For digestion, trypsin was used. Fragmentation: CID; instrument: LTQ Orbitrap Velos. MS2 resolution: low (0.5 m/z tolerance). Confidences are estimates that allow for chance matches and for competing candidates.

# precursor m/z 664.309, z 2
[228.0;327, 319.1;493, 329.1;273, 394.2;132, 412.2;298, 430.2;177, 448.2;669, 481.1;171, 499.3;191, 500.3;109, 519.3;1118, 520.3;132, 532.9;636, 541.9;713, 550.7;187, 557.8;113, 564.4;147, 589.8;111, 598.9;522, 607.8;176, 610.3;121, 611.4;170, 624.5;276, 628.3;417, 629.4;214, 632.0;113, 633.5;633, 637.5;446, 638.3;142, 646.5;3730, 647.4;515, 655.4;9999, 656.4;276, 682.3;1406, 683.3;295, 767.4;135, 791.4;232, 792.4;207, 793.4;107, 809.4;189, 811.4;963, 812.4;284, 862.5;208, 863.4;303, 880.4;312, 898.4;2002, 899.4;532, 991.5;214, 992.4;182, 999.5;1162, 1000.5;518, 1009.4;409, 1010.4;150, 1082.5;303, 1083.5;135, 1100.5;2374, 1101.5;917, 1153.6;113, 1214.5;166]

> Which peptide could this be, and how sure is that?
INTTSEYAEGSR (near certain, 99%)

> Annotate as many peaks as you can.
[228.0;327 b2, 319.1;493 y3, 329.1;273 b3, 394.2;132 ?, 412.2;298 b4-H2O, 430.2;177 ?, 448.2;669 y4, 481.1;171 ?, 499.3;191 ?, 500.3;109 ?, 519.3;1118 y5, 520.3;132 y5 M+1, 532.9;636 ?, 541.9;713 y10-H2O^2+, 550.7;187 ?, 557.8;113 ?, 564.4;147 ?, 589.8;111 ?, 598.9;522 y11-H2O^2+, 607.8;176 ?, 610.3;121 ?, 611.4;170 ?, 624.5;276 ?, 628.3;417 b6-H2O, 629.4;214 ?, 632.0;113 ?, 633.5;633 ?, 637.5;446 ?, 638.3;142 ?, 646.5;3730 b6, 647.4;515 b6 M+1, 655.4;9999 precursor-H2O^2+, 656.4;276 ?, 682.3;1406 y6, 683.3;295 y6 M+1, 767.4;135 ?, 791.4;232 b7-H2O, 792.4;207 ?, 793.4;107 ?, 809.4;189 b7, 811.4;963 y7, 812.4;284 y7 M+1, 862.5;208 b8-H2O, 863.4;303 b8-NH3, 880.4;312 ?, 898.4;2002 y8, 899.4;532 y8 M+1, 991.5;214 b9-H2O, 992.4;182 ?, 999.5;1162 y9, 1000.5;518 y9 M+1, 1009.4;409 b9, 1010.4;150 b9 M+1, 1082.5;303 y10-H2O, 1083.5;135 ?, 1100.5;2374 y10, 1101.5;917 y10 M+1, 1153.6;113 ?, 1214.5;166 ?]

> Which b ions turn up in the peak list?
b2, b3, b6, b7 and b9.

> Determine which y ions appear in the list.
y3, y4, y5, y6, y7, y8, y9 and y10.